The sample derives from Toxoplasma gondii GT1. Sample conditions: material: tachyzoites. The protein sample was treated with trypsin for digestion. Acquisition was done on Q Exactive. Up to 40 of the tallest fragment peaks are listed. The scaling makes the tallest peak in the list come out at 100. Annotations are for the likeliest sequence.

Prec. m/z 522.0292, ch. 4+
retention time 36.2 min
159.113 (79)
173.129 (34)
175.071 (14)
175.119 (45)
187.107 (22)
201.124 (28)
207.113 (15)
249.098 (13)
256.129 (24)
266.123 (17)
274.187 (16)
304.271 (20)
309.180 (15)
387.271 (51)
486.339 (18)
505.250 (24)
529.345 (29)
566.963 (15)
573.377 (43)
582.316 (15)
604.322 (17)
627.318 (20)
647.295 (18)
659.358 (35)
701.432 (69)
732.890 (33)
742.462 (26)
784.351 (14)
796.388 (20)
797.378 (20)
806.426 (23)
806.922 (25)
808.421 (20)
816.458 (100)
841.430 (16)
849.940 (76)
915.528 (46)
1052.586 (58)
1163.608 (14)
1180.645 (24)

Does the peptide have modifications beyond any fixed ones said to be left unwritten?
No, there is none to report.

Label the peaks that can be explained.
175.12  y1 +R
274.19  y2 +V
387.27  y3 +L
486.34  y4 +V
573.38  y5 +S
701.43  y7 +GA
816.46  y8 +D
915.53  y9 +V
1052.59  y10 +H
1180.65  y11 +Q
659.36  y12^2 +H
732.89  y13^2 +F
806.43  y14^2 +F
849.94  y15^2 +S
566.96  y15^3
201.12  b2 +LS
1163.61  y11-NH3
582.32  y11-NH3^2
841.43  y15-NH3^2
173.13  a2
159.11  internal SV-CO
175.07  internal SS
187.11  internal SV
806.92  y14^2+i

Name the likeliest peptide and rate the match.
LSSVSFFHQHVDGASVLVR
Certainty: 99%

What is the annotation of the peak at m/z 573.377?
The peak at m/z 573.377 comes from y5, that is, the last 5 residues (SVLVR), charge 1+.

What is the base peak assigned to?
The m/z 816.458 peak is y8, meaning the last 8 residues (DGASVLVR), charge 1+.

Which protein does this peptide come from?
Rhoptry neck protein 4 (RON4, B6KJ32), residues 741 to 759 (not unique: other genes encoding it, 1).